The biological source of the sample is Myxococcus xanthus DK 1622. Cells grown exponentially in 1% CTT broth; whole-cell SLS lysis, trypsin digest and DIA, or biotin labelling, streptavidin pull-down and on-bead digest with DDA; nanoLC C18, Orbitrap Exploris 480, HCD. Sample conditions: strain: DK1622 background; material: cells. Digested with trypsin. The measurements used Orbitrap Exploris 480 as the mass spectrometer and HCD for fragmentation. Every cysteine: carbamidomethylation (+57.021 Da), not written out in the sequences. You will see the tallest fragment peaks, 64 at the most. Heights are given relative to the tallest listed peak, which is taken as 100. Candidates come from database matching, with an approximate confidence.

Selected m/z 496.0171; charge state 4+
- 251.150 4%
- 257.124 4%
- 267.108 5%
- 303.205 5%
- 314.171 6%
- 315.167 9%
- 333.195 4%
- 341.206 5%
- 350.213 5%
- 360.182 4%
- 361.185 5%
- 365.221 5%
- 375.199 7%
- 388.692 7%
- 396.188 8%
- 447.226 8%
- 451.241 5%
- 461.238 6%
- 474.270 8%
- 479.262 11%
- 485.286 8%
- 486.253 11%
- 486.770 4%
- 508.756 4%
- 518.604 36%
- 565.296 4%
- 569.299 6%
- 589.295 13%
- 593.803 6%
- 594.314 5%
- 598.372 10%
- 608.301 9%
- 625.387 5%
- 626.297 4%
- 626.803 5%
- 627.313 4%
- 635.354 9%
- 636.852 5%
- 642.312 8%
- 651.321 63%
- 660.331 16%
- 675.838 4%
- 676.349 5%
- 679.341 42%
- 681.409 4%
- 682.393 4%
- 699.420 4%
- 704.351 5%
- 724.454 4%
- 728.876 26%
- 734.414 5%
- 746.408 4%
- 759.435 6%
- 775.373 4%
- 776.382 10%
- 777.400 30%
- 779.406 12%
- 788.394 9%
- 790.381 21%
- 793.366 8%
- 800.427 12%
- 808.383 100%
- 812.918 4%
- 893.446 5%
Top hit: LSNLPPGQHAFHIHEVGK
P(correct): 90%
Modifications: none | Monoisotopic mass: 1980.0330 Da | Precursor error: +3.2 ppm | Backbone bonds with an ion: 7 of 17 | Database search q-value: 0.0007 | Taxon: Myxococcus xanthus | Neutral mass: 1980.039 Da
Peak assignments:
m/z 303.205: y3
m/z 315.167: b3
m/z 486.253: y13+++
m/z 518.604: y14+++
m/z 569.299: y5
m/z 594.314: y16+++
m/z 682.393: y6
m/z 728.876: y13++
m/z 777.400: y14++
Probably co-isolated: ALEAENFAK, charge 2, m/z 496.76; its peaks: b3 314.171, y3 365.221, y4 479.262, y5 608.301, y6 679.341, y7 808.383